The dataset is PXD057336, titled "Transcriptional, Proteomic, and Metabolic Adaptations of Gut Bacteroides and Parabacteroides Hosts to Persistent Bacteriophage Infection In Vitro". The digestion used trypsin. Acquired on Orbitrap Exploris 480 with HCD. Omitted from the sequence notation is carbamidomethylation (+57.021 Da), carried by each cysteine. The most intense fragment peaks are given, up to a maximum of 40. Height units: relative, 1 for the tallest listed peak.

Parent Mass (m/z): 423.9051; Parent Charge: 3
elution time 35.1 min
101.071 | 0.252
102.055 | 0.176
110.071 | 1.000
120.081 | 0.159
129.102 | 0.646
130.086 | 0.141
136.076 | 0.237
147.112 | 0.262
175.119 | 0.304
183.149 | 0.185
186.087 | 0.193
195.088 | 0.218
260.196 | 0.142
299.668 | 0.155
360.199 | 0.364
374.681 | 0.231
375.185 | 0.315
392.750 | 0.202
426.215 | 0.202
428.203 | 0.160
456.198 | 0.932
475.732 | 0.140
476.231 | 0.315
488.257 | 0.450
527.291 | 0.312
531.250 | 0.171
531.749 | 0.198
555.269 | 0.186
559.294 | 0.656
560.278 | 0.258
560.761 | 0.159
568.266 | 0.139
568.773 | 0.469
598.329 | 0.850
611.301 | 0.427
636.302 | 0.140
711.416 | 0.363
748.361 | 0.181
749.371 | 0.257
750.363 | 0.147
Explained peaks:
101.07 → imm. Q
102.06 → imm. E
175.12 → y1
299.67 → b5++
360.20 → y3
488.26 → y4
527.29 → b4
559.29 → y5
598.33 → b5
711.42 → b6
Candidate: LRQEAIAQANR (confidence 99%)
Molecular formula: C52H92N20O17
Theoretical neutral mass: 1268.6949 Da
Intensity explained: 32%
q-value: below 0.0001
Residues whose order the peaks leave open: L1-E4, A9-N10
Further peaks fit a co-eluting peptide: HGFGGVGQTTHGQHNR (4+), giving b2 195.09, b5 456.20, b6 555.27, y5 611.30, y6 748.36